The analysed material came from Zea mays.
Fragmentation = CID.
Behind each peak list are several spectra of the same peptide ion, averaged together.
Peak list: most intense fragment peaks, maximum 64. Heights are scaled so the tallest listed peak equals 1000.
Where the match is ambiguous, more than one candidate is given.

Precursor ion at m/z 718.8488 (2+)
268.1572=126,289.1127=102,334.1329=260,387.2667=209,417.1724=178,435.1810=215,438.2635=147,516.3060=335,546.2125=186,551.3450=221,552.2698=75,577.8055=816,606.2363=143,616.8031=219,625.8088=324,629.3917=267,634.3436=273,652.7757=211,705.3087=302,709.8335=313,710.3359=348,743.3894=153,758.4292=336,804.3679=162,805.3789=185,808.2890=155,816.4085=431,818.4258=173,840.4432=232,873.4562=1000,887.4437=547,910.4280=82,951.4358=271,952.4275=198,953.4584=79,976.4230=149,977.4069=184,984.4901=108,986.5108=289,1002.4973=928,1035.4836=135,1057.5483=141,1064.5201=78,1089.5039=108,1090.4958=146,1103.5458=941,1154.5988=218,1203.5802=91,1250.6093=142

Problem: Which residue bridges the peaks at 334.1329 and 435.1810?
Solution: Gap 101.0481: threonine (T), residue mass 101.0477.

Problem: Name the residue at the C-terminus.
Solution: Residue: arginine (R).

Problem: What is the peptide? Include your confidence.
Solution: DAFTEDELEVLR, probability 99%

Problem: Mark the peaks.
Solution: y7 at 873.4562; y9 at 1103.5458; y8 at 1002.4973; precursor-H2O^2 isotope at 710.3359; y6 at 758.4292; y4 at 516.3060; y10^2 at 625.8088; precursor-H2O^2 at 709.8335; y5 at 629.3917; b3 at 334.1329; y10-H2O^2 at 616.8031; b4 at 435.1810; y3 at 387.2667; b5-H2O at 546.2125; b4-H2O at 417.1724; b7 at 808.2890; y10 at 1250.6093; y8-H2O at 984.4901; y9^2 at 552.2698